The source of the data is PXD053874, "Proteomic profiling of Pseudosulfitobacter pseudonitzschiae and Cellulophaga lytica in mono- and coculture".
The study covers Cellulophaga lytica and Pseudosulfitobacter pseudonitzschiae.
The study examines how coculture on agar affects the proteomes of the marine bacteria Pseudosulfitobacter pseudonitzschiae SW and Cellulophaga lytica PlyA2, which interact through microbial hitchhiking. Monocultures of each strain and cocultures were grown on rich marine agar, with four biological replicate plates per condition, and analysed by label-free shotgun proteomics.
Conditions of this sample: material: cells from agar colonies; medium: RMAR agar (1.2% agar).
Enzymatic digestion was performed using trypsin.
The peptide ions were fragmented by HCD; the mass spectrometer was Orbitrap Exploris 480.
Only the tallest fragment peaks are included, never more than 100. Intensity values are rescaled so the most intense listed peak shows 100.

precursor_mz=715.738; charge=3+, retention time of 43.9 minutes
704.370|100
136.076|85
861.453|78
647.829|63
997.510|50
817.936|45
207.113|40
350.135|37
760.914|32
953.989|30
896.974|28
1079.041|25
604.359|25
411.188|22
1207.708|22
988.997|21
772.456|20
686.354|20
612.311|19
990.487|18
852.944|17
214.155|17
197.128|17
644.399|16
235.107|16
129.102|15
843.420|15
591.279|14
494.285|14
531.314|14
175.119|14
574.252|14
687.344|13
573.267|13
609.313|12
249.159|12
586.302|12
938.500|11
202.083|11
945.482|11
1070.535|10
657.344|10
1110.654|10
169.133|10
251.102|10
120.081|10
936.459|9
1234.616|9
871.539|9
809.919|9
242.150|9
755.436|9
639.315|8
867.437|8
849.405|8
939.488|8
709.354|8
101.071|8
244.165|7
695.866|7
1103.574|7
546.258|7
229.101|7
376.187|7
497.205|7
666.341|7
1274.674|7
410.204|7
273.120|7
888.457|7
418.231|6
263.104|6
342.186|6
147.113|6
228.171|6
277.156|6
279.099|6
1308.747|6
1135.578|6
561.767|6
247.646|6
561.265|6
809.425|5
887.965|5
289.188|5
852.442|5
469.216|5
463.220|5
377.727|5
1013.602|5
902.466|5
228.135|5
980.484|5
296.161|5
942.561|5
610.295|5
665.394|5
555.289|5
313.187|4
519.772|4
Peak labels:
101.071 Imm-Q
120.081 Imm-F
129.102 y1-H2O
147.113 y1
207.113 a2
235.107 b2
289.188 y3
296.161 int. TPP
350.135 b3
376.187 int. DFI
377.727 y7-H2O^2
418.231 y4
497.205 b4
531.314 y5
604.359 y12^2
610.295 b5
644.399 y6
709.354 b6
755.436 y7-NH3
772.456 y7
938.500 b8
942.561 y9
1013.602 y10
1110.654 y11
1207.708 y12
1274.674 b12
1308.747 y13
Top hit: SFDFIVKTPPAAVQLLEAAK, very high, 99%
PTMs: none | Calculated mass: 2144.1881 Da | Matched intensity: 22% | Protein's organism: Cellulophaga lytica | Neutral mass: 2144.192 Da | Order not fixed by the main ion series: S1-F2
Likely interfering peptide: QLADYLYSNASNLLANAVSKDDYRR (4+, m/z 715.86): y1 175.119, b2 242.150, b3 313.187, y3 494.285, b5 591.279, y4 609.313